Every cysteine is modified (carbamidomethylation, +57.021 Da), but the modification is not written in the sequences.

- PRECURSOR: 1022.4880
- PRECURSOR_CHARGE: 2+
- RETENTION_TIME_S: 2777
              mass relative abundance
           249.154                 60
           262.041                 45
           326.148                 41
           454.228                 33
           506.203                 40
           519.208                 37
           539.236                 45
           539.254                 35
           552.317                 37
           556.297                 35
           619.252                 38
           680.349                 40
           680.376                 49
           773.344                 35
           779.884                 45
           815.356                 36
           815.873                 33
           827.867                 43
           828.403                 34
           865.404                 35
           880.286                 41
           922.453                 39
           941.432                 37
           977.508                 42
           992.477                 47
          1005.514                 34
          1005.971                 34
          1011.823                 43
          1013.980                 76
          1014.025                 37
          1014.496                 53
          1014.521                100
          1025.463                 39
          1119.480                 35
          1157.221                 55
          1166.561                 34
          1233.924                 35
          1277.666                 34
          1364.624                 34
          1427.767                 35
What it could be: {"TTLVHQFVDSTFENDYK": "fairly high"}
Mods: none; Molecular formula: C92H134N22O31; Theoretical neutral mass: 2042.9585 Da; Error: +1.4 ppm; Intensity explained: 18%; Backbone bonds with an ion: 4 of 16; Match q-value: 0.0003; Protein match: Roadblock/LAMTOR2 domain-containing protein (NEF87_002141, A0ABY6HTH6); Organism: Candidatus Lokiarchaeum; Measured neutral mass: 2042.961 Da; Stretches of unproven order: T1-H5, F7-T11, F12-E13, N14-K17
Marked peaks: 1013.980 precursor-NH3^2; 680.376 b6; 680.349 b12-NH3^2; 552.317 b5; 815.356 y6; 539.254 y4; 1364.624 y11

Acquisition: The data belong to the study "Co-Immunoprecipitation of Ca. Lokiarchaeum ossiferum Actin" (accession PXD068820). Taxon: Candidatus Lokiarchaeum ossiferum. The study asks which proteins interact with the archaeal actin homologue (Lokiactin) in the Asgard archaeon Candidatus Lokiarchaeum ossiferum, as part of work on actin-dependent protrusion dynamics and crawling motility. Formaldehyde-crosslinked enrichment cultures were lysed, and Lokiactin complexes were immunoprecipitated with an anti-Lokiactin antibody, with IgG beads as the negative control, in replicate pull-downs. Recorded for this sample: material: formaldehyde-crosslinked cell lysate; treatment: IgG beads (control); extract: immunoprecipitation, on-bead digest. Protein digestion was performed with trypsin. The peptides were measured on timsTOF HT.